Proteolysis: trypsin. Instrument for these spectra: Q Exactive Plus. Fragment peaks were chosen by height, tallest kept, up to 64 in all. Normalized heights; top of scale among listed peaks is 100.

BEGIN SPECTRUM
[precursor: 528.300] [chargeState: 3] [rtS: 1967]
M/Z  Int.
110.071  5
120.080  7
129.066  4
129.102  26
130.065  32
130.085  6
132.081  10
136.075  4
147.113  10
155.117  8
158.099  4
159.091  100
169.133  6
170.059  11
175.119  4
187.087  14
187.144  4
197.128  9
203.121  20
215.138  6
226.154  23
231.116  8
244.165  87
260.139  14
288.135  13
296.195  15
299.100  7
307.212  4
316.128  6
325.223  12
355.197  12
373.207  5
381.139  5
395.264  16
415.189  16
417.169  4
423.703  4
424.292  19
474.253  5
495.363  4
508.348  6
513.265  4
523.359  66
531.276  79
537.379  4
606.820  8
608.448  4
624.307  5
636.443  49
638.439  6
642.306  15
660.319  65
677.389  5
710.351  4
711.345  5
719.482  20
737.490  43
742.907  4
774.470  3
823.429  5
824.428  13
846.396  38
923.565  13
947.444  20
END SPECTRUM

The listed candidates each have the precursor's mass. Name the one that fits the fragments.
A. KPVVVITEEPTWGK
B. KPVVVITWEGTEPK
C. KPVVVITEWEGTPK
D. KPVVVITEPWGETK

Choice B (KPVVVITWEGTEPK). Ion types: b and y; matched: 10 for A, 16 for B, 12 for C and 10 for D.

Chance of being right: 0.99
Labelled peaks: {"129.102": "y1-H2O", "130.085": "y1-NH3", "147.113": "y1", "159.091": "imm W", "169.133": "PV-CO internal", "187.144": "IT-CO internal", "197.128": "PV internal", "215.138": "IT internal", "226.154": "b2", "244.165": "y2", "260.139": "TW-CO internal", "288.135": "TW internal", "296.195": "PVV internal", "307.212": "b3-H2O", "316.128": "WE internal", "325.223": "b3", "355.197": "y3-H2O", "373.207": "y3", "395.264": "PVVV internal", "415.189": "y7-NH3++", "423.703": "y7++", "424.292": "b4", "474.253": "y4", "495.363": "a5", "508.348": "PVVVI internal", "513.265": "y5-H2O", "523.359": "b5", "531.276": "y5", "608.448": "a6", "636.443": "b6", "642.306": "y6-H2O", "660.319": "y6", "719.482": "b7-H2O", "737.490": "b7", "846.396": "y7", "923.565": "b8", "947.444": "y8"}